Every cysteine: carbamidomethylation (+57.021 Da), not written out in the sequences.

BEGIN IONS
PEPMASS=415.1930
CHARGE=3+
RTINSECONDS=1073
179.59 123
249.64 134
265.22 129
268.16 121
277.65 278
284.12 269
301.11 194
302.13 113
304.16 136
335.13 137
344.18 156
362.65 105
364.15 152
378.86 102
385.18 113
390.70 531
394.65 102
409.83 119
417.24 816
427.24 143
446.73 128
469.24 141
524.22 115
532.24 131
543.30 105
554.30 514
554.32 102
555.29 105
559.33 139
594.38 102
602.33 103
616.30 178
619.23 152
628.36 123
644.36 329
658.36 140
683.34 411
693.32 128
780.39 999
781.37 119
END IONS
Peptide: YNGEPEHIER, 99%
PTMs: none
Chemical formula: C53H78N16O19
Precursor mass error: -4.6 ppm
Share of listed intensity explained: 55%
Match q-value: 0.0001
From protein: Delta(14)-sterol reductase LBR (LBR, Q14739)
Location: 132-141
Measured neutral mass: 1242.557 Da
Order not shown by the fragments: Y1-G3, E9-R10
Labelled peaks:
y2+: 304.16
y3+: 417.24
y4+: 554.30
y4++: 277.65
y5+: 683.34
y6+: 780.39
y6++: 390.70
b3+: 335.13
y9-NH3++: 532.24
internal GEP: 284.12
internal NGE: 301.11
internal PEH: 364.15

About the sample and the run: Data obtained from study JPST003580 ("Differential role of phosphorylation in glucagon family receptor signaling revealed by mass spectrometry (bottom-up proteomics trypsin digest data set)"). Material from Homo sapiens was analysed. The study asks which C-terminal tail residues of glucagon-family class B1 GPCRs (GCGR, GIPR, GLP-1R) become phosphorylated after agonist stimulation. In this bottom-up dataset, HEK293-derived cells transiently expressing FLAG-tagged GCGR or GIPR were stimulated for 10 min with 1 µM native peptide agonist or DMSO vehicle. In a further GCGR experiment, cells were treated with a biotinylated agonist or antagonist and the receptor was enriched on streptavidin. Receptors were immunoprecipitated or enriched and digested with trypsin for phosphopeptide quantification. Protease used: trypsin.